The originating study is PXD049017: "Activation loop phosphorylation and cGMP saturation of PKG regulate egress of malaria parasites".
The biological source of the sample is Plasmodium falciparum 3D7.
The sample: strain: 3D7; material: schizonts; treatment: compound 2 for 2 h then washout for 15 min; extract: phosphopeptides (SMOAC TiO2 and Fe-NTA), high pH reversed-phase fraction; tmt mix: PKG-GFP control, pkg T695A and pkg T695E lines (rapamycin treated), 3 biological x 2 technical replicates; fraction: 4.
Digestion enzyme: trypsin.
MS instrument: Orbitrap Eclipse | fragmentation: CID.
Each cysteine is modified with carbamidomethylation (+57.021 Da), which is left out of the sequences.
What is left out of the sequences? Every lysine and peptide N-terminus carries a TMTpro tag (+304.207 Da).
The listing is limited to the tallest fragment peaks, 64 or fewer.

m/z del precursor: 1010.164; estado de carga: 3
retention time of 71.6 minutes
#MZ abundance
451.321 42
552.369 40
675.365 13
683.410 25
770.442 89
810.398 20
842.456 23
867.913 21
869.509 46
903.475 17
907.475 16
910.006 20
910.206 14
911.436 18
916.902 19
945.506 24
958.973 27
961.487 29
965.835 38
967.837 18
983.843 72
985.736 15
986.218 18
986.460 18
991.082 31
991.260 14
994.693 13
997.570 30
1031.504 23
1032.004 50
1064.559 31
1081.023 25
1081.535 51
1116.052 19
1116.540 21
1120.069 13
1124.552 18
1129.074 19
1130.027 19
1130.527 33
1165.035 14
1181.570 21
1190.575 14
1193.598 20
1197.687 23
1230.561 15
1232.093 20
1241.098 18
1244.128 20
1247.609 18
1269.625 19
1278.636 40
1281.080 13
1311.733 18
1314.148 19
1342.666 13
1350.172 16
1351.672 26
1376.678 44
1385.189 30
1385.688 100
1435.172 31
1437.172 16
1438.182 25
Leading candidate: AS(ph)TEEVSQERSENSIQVSMTK
Reliability: 55%
Alternatives: AST(ph)EEVSQERSENSIQVSMTK [40%]
From protein: Endonuclease ALBA3 (ALBA3, Q8IJX8)
Position in protein: 2-22
Species: Plasmodium falciparum
Observed mass: 3027.470 Da
Ions assigned for the leading candidate:
  451.321 y1
  552.369 y2
  675.365 b4-H3PO4
  683.410 y3
  770.442 y4
  810.398 b12-H3PO4 2+
  842.456 y12 2+
  869.509 y5
  903.475 b6-H3PO4
  997.570 y6
  1031.504 b16-H3PO4 2+
  1032.004 b16-H3PO4 2+ isotope
  1120.069 y17-NH3 2+
  1124.552 b18-H3PO4 2+
  1130.027 b17 2+
  1130.527 b17 2+ isotope
  1165.035 b18-NH3 2+
  1197.687 y8
  1230.561 b19-NH3 2+
  1247.609 b9-H3PO4
  1281.080 b20-NH3 2+
  1311.733 y9